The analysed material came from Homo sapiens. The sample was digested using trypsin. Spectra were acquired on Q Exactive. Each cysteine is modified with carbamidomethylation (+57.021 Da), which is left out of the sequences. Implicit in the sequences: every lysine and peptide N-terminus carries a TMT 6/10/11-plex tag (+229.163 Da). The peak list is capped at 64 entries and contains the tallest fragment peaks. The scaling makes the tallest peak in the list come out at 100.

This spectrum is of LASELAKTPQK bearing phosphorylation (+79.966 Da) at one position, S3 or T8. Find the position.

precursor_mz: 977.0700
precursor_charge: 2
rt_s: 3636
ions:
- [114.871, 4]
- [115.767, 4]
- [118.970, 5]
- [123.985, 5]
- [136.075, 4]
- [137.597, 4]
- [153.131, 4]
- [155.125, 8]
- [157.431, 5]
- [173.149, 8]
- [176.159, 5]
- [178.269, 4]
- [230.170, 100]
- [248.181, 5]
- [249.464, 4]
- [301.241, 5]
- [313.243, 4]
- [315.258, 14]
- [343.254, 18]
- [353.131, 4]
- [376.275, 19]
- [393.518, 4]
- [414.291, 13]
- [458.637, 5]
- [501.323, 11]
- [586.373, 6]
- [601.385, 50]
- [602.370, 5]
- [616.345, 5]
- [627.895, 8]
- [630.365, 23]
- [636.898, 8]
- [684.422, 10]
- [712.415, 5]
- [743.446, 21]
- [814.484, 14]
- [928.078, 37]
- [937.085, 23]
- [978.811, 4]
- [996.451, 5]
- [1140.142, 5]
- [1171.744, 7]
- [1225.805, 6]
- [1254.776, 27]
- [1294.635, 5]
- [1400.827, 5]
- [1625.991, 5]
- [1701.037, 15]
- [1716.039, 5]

Localized to T8: LASELAKT[Phospho]PQK. The ion evidence from b(4) at 630.365, b(5) at 743.446 and b(6) at 814.484 matches a modified T8 and not a modification on S3.

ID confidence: 99%
Labelled peaks: intact tag at 230.170 | y(3) at 601.385 | p-98^2 at 928.078 | b(8)-98 at 1254.776 | b(4) at 630.365 | b(5) at 743.446 | y(1) at 376.275 | b(1) at 343.254 | a(1) at 315.258 | b(6) at 814.484 | b(2) at 414.291 | b(3) at 501.323 | y(4)-98 at 684.422 | b(8)-98^2 at 627.895 | b(7) at 1171.744 | y(7)-98 at 1225.805 | b(7)^2 at 586.373 | a(4) at 602.370